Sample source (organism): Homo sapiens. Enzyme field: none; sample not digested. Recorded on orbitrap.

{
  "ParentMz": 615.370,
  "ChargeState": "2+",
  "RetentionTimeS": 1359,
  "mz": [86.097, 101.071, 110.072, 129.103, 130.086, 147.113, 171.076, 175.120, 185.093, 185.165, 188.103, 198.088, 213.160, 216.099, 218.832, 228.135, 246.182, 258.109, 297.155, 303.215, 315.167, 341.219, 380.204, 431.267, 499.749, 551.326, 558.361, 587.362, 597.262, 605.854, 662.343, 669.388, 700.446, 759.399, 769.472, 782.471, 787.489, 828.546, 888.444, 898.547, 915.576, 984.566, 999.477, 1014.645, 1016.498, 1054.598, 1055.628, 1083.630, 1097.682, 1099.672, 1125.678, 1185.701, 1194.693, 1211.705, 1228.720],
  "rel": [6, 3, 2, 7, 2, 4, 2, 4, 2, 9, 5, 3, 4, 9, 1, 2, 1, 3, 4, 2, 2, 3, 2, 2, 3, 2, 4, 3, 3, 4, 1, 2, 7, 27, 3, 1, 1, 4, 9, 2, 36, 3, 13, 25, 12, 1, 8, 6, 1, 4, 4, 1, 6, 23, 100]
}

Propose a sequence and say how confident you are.
- NTVSKIRGQVK (confidence 0.99)

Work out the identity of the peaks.
immonium L/I (86.097), immonium Q (101.071), y1-H2O (129.103), y1-NH3 (130.086), y1 (147.113), a2 (188.103), b2-H2O (198.088), b2 (216.099), y2 (246.182), b3-H2O (297.155), b3 (315.167), y4 (431.267), y5 (587.362), y6 (700.446), y7 (828.546), y8-NH3 (898.547), y8 (915.576), b9 (984.566), y9 (1014.645), a10 (1055.628), b10 (1083.630), y10-H2O (1097.682)

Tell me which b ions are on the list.
b2, b3, b9 and b10.

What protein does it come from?
Endophilin-A2 (SH3GL1, Q99961), residues 72 to 82 (other genes whose proteins hold it: 1).